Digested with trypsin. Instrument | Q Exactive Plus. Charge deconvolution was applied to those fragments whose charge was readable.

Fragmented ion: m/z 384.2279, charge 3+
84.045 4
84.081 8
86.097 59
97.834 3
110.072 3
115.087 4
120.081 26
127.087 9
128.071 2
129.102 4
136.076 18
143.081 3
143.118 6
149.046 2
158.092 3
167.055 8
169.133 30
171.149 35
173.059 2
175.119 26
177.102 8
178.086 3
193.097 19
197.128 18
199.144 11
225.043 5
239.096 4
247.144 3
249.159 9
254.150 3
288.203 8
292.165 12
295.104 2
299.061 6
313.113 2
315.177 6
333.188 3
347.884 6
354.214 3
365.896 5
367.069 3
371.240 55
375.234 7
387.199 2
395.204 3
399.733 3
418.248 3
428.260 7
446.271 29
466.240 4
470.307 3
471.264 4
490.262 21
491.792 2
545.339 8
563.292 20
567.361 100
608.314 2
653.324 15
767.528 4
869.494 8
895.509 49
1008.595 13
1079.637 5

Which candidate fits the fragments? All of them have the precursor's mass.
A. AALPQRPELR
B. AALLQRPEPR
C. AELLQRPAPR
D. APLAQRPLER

A, namely AALPQRPELR.

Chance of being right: 0.99
Peaks accounted for: {"84.045": "Imm-E-H2O", "86.097": "Imm-L/I", "115.087": "a2", "143.081": "b2", "158.092": "y1-NH3", "175.119": "y1", "288.203": "y2", "399.733": "y6²⁺", "608.314": "internal PQRPE", "895.509": "y7", "1008.595": "y8", "1079.637": "y9"}